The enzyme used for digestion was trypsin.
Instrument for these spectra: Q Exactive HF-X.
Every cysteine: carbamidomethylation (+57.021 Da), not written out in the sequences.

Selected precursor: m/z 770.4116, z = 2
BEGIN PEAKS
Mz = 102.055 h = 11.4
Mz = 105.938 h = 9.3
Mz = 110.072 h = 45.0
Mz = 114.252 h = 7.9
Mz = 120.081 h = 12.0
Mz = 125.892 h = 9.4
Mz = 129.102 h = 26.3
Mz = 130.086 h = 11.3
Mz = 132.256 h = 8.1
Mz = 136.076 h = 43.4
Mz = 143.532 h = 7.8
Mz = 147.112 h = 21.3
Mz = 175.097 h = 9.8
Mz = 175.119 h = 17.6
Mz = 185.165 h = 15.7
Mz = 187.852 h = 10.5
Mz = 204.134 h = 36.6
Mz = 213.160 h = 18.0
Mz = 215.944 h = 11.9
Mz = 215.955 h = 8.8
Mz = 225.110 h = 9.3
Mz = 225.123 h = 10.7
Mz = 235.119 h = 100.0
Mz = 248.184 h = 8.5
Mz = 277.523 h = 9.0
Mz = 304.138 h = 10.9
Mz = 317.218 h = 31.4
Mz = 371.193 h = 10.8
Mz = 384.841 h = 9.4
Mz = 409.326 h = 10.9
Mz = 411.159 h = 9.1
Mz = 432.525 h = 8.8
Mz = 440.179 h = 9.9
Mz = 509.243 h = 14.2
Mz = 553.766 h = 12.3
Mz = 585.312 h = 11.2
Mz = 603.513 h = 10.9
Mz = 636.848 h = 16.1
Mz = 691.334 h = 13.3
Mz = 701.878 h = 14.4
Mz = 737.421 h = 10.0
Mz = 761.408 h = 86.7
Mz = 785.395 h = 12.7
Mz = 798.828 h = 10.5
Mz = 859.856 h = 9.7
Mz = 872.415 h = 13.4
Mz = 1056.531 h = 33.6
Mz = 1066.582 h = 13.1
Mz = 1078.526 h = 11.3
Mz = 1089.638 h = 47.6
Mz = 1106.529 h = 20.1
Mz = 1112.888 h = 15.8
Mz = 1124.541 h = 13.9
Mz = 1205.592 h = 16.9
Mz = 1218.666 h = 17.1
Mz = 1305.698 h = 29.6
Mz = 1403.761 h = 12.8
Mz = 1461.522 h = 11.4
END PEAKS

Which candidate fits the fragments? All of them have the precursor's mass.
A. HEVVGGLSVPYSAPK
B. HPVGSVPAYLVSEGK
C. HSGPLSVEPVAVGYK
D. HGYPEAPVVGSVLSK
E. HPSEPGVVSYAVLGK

(E)
b and y ion matches: 3 for A, 5 for B, 2 for C, 2 for D and 10 for E.

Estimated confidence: very high
Peaks accounted for: 102.055: immonium E, 110.072: immonium H, 129.102: y1-H2O, 130.086: y1-NH3, 136.076: immonium Y, 147.112: y1, 185.165: int(VL-CO), 204.134: y2, 213.160: int(VL), 235.119: b2, 304.138: b3-H2O, 317.218: y3, 553.766: b11-H2O++, 701.878: y14++, 737.421: y7, 761.408: prec-H2O++, 785.395: b8-H2O, 872.415: b9-H2O, 1089.638: y11, 1106.529: b11-H2O, 1124.541: b11, 1205.592: b12-H2O, 1218.666: y12, 1305.698: y13